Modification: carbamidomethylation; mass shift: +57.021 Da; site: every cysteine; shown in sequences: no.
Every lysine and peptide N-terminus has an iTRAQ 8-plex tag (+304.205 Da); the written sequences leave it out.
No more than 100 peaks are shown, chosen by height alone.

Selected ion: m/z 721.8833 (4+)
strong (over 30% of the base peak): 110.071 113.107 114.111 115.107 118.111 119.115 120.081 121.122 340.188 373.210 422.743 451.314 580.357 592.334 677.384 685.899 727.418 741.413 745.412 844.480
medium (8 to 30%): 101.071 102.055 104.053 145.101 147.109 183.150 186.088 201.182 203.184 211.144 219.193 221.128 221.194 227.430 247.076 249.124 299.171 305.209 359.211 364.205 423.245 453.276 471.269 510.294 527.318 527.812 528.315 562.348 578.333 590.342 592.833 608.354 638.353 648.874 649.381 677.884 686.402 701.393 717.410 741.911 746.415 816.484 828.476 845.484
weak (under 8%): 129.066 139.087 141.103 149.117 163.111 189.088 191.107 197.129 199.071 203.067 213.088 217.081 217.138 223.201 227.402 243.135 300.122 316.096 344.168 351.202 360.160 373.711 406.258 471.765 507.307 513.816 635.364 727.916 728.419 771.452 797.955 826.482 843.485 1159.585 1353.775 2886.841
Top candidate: TTTHVPLELGQIMDSETFEK (99%)
Mods: only the fixed ones; Calculated monoisotopic mass: 2883.5149 Da; Explained intensity: 76%; Backbone bonds with an ion: 17 of 19; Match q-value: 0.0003; Order not fixed by the main ion series: D14-E16
Fragment ions: 101.071 [Imm-Q]; 102.055 [Imm-E]; 104.053 [Imm-M]; 110.071 [Imm-H]; 113.107 [reporter ion]; 114.111 [reporter ion]; 115.107 [reporter ion]; 118.111 [reporter ion]; 119.115 [reporter ion]; 121.122 [reporter ion]; 183.150 [int PL-28]; 186.088 [int GQ]; 189.088 [int SE-28]; 197.129 [int VP]; 199.071 [int SE-18]; 203.067 [int DS]; 211.144 [int PL]; 217.081 [int SE]; 221.128 [int TF-28]; 243.135 [int LE]; 247.076 [int MD]; 249.124 [int TF]; 299.171 [int LGQ]; 305.209 [intact tag]; 340.188 [int PLE]; 360.160 [int IMD]; 364.205 [b4-18(2+)]; 373.210 [b4(2+)]; 373.711 [b4(2+) isotope]; 406.258 [b1]; 422.743 [b5(2+)]; 423.245 [b5(2+) isotope]; 451.314 [y1]; 471.269 [b6(2+)]; 507.307 [b2]; 527.812 [b7(2+)]; 528.315 [b7(2+) isotope]; 562.348 [y2-18]; 580.357 [y2]; 590.342 [b3-18]; 592.334 [b8(2+)]; 592.833 [b8(2+) isotope]; 608.354 [b3]; 638.353 [int PLELGQ]; 648.874 [b9(2+)]; 649.381 [b9(2+) isotope]; 677.384 [b10(2+)]; 677.884 [b10(2+) isotope]; 727.418 [y3]; 728.419 [y3 isotope]; 741.413 [b11(2+)]; 741.911 [b11(2+) isotope]; 745.412 [b4]; 746.415 [b4 isotope]; 797.955 [b12(2+)]; 816.484 [a5]; 828.476 [y4]; 844.480 [b5]; 845.484 [b5 isotope]; 1159.585 [y7]; 1353.775 [b10]

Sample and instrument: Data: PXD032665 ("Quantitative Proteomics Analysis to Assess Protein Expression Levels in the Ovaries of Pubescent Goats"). The sample comes from Capra hircus. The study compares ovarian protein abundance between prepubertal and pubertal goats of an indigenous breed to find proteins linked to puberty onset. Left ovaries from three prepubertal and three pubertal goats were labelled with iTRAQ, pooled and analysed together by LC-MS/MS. Experimental condition: strain: Anhui white goat; material: ovary; itraq mix: prepubertal and pubertal ovaries. The protease used was trypsin. The mass spectrometer was Q Exactive HF.